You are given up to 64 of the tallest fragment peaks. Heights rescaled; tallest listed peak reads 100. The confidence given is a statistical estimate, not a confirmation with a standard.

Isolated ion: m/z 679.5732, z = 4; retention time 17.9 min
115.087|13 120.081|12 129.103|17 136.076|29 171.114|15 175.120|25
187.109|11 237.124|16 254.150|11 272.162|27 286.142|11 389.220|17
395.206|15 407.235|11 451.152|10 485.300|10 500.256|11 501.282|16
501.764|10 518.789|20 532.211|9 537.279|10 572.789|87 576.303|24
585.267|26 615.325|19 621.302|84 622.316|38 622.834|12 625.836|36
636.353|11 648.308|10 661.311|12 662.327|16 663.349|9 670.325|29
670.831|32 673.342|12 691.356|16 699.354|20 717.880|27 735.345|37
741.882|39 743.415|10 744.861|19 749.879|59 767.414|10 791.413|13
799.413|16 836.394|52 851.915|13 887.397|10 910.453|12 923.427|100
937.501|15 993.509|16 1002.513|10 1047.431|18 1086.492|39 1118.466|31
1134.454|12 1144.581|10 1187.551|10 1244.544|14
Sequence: AAFSHMTEDGAVTM[+15.9949]VDVGHKNPTQR, probability 60%; alternatively AAFSHM[+15.9949]TEDGAVTMVDVGHKNPTQR, probability 35%
Localization is not certain.
Taxon: Nitratidesulfovibrio vulgaris; Observed mass: 2714.264 Da
Labelled peaks for the first candidate:
ion	m/z
y13++	749.879
y11++	625.836
b11	1118.466
internal AVT	272.162
y13-CH4SO++	717.880
y1	175.120
y10++	576.303
y12++	699.354
y9++	518.789
y5	615.325
b10	1047.431
y14++	799.413
y4	501.282
y8	937.501
a2	115.087
imm. F	120.081
y13+++	500.256
internal AVT-H2O	254.150
y14-CH4SO++	767.414
y6	743.415

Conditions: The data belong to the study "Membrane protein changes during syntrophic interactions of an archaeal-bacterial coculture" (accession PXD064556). Species in the dataset: Nitratidesulfovibrio vulgaris str. Hildenborough and Methanococcus maripaludis S2. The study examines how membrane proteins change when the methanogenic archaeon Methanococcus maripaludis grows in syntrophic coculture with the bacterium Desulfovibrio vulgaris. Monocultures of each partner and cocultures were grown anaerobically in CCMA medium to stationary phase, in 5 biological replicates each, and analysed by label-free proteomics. Sample conditions: material: whole cells; medium: CCMA medium, anaerobic, 37 °C; time: stationary phase. Protease used: trypsin. For these measurements the instrument was Orbitrap Exploris 480 and fragmentation was done by HCD.